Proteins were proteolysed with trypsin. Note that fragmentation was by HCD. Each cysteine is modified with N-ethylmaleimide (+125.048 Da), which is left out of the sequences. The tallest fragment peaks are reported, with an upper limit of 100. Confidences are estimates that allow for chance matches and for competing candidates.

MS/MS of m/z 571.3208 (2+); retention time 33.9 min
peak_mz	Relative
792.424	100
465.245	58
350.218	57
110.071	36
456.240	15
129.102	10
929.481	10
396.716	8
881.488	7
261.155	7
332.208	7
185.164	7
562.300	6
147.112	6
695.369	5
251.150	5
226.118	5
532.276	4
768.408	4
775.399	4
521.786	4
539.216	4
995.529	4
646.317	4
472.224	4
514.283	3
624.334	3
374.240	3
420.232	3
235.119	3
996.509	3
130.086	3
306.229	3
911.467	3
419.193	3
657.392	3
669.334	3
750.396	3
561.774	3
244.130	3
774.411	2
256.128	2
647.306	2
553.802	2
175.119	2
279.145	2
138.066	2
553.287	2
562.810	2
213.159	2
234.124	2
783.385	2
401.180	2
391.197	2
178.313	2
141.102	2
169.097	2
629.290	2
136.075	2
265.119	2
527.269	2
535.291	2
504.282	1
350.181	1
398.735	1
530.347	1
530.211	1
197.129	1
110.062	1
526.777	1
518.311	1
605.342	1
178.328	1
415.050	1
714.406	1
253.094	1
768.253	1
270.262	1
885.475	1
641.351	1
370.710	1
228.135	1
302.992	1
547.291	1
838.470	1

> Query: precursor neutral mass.
First m/z − 1.00728, then × 2: 1140.627 Da.

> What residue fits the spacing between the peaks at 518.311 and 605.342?
The distance between the peaks is 87.031, which fits the residue mass of serine (S), 87.032.

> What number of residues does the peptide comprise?
The peptide is 10 residues long.

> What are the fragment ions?
y1 +K (147.11), y2 +N (261.16), y3 +L (374.24), y5 +SY (624.33), y6 +A (695.37), y7 +P (792.42), y7++ (396.72), y8 +H (929.48), y8++ (465.25), y9++ +L (521.79), b2 +VL (213.16), b3 +H (350.22), b5 +PA (518.31), b6 +S (605.34), b7 +Y (768.41), b8 +L (881.49), b9 +N (995.53), y1-H2O (129.10), y1-NH3 (130.09), y2-NH3 (244.13), y7-H2O (774.41), y7-NH3 (775.40), y8-H2O (911.47), y8-H2O++ (456.24), b3-H2O (332.21), b7-H2O (750.40), a2 (185.16), precursor-NH3++ (562.81), int. PA-CO (141.10), int. PA (169.10), int. LN (228.14), int. HP (235.12), int. LH (251.15), int. PAS (256.13), int. YLN (391.20), int. PASY (419.19), int. PASYL (532.28), int. PASYLN (646.32), immonium H (110.07), immonium Y (136.08)

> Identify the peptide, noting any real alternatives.
  VLHPASYLNK | near certain

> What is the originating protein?
Putative WD-repeat protein (FGENESH: predicted gene_6.534, A0A0K3CKL5, Rhodotorula toruloides), residues 254 to 263; the same sequence is also encoded elsewhere (other genes: 1).

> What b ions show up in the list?
b2, b3, b5, b6, b7, b8 and b9.